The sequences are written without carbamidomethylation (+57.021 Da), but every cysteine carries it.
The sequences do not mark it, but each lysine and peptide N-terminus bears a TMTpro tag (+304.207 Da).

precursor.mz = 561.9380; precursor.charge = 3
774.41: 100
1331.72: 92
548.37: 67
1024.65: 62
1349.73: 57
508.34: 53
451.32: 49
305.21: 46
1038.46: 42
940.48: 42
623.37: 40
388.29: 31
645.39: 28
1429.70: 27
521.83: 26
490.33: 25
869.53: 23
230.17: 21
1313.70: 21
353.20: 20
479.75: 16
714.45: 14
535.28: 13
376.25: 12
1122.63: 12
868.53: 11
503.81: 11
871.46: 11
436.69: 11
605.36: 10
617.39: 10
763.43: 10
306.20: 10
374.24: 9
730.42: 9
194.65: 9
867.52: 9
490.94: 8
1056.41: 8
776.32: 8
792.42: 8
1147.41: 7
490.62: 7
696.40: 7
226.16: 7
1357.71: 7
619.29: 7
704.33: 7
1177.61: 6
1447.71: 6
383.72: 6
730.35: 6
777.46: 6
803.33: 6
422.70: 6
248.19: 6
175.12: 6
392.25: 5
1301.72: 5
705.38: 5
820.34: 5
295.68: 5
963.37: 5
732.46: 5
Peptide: ERDS[Phospho]PS[Phospho]PK [99%]
Chemical formula: C53[13C]14H114N14[15N]4O27P2
Calculated mass: 1682.7927 Da
Mass error: -0.3 ppm
Share of listed intensity explained: 31%
Bonds covered: 5 of 7
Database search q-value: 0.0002
Source protein: Pre-mRNA-splicing factor CWC25 homolog (Cwc25, Q9DBF7)
Location: 304-311
Organism: Mus musculus
Neutral mass: 1682.792 Da
Order taken from the database: E1-R2, P5-S6
Fragment assignments:
226.16 y1++
295.68 b2++
305.21 cleaved tag
353.20 b3++
436.69 b4++
451.32 y1
548.37 y2
617.39 y3-H3PO4
705.38 b3
714.45 y4-H3PO4
774.41 b4-H3PO4
871.46 b5-H3PO4
1038.46 b6-H3PO4

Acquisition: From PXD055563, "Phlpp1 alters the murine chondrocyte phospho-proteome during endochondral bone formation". Sample organism: Mus musculus. Experimental condition: material: chondrocytes; extract: phosphopeptide enriched (Fe-NTA); fraction: 08. The proteins had been digested by trypsin. Instrument: Orbitrap Fusion Lumos.